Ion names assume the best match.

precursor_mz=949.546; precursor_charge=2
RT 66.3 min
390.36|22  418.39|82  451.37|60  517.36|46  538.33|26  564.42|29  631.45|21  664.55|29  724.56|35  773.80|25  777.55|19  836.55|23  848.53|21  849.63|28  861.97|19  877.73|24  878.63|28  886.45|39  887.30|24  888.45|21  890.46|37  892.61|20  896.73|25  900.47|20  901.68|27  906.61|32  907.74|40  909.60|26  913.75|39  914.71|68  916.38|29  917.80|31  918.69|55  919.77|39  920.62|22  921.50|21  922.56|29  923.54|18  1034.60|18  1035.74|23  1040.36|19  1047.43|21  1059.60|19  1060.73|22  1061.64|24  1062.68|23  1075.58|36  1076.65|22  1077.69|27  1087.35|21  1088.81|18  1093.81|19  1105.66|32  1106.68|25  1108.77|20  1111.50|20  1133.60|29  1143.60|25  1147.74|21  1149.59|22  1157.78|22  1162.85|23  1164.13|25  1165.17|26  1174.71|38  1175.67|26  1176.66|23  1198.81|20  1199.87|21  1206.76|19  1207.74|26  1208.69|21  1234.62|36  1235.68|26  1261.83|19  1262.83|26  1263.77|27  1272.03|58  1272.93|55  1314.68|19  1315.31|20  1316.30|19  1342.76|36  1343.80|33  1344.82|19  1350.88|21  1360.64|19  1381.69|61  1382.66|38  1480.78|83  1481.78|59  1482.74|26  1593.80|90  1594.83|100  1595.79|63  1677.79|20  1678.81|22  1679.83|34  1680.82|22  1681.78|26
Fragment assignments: 451.37 is y1+, 538.33 is y2+, 724.56 is y4+, 1105.66 is y8+, 1234.62 is y9+, 1381.69 is y10+, 1480.78 is y11+, 418.39 is b1+, 517.36 is b2+, 664.55 is b3+, 890.46 is b5+, 1061.64 is b7+, 1174.71 is b8+, 1360.64 is b10+, 1342.76 is b10-H2O+, 390.36 is a1+, 1106.68 is y8+ iso1, 1175.67 is b8+ iso1, 1235.68 is y9+ iso1, 1343.80 is b10-H2O+ iso1, 1382.66 is y10+ iso1, 1481.78 is y11+ iso1
Match: [iTRAQ8plex]-IVFED[Dehydrated]GNISVSK[iTRAQ8plex] [80%]; or [iTRAQ8plex]-IVFE[Dehydrated]DGNISVSK[iTRAQ8plex] [5%]

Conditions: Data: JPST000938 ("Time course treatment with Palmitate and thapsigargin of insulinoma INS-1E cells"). This sample is of Rattus rattus origin. Conditions of this sample: material: INS-1E insulinoma cells; strain: INS-1E. Peptides were generated by digestion with trypsin. MS instrument: LTQ Orbitrap Velos | fragmentation: CID. Low-resolution MS/MS; allow 0.5 m/z on fragment masses.